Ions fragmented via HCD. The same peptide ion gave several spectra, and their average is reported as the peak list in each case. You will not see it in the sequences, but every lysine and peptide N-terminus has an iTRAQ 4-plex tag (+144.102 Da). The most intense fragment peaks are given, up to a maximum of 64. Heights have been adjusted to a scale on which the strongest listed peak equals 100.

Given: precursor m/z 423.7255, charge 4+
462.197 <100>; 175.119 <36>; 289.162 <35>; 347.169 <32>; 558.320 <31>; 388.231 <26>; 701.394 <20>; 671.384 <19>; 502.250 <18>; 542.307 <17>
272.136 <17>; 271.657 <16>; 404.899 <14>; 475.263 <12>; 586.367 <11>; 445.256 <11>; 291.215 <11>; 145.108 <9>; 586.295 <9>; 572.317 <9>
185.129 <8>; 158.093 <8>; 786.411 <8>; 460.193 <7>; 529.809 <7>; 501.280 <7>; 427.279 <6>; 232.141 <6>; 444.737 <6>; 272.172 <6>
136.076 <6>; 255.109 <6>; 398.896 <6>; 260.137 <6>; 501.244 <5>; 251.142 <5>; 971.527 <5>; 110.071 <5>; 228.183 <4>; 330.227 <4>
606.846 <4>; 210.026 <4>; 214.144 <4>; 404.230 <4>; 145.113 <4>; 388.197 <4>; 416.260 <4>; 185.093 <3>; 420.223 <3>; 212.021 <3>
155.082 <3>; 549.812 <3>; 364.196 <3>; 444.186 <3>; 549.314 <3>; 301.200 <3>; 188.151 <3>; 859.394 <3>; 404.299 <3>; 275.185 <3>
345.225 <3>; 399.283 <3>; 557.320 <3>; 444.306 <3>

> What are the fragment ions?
{"462.197": "b3", "175.119": "y1", "289.162": "y2", "347.169": "b2", "388.231": "y3", "671.384": "y6-H2O", "502.250": "b7++", "542.307": "internal DPGK", "272.136": "y2-NH3", "475.263": "y4", "445.256": "internal GKD", "145.108": "tag ion", "158.093": "y1-NH3", "786.411": "y7-H2O", "529.809": "y8-H2O++", "427.279": "internal PGK", "232.141": "b1", "444.737": "b6++", "330.227": "internal GK", "606.846": "y10-H2O++", "155.082": "internal PG", "444.186": "b3-H2O"}

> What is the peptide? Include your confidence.
SDDPGKDLTSVNR
Chance of being right: 0.99

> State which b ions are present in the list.
b1, b2, b3, b6 and b7.